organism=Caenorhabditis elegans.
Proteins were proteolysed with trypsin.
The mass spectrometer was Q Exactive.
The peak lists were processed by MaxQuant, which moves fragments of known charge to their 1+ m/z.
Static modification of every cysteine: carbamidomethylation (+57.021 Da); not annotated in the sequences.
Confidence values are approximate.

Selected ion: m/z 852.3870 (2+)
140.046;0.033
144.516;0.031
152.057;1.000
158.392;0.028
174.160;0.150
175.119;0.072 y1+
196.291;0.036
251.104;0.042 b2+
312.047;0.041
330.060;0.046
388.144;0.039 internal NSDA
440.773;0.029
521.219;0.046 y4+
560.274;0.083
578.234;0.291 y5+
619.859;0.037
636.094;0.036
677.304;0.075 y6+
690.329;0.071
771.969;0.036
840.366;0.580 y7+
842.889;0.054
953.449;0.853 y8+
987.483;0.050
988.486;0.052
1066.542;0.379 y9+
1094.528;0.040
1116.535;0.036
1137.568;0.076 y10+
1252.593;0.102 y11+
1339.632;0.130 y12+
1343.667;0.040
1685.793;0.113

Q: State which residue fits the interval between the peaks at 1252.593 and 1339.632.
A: The gap is 87.039, which matches serine (S), residue mass 87.032.

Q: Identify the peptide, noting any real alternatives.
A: YSNSDAIIYVGCGER (confidence 99%)

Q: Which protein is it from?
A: V-type proton ATPase catalytic subunit A (vha-13, Q9XW92), residues 255 to 269.

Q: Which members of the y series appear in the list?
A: y1, y4, y5, y6, y7, y8, y9, y10, y11 and y12.

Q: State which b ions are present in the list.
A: b2.

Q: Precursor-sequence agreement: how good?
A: The calculated m/z comes out at 852.3883, for an error of -1.5 ppm.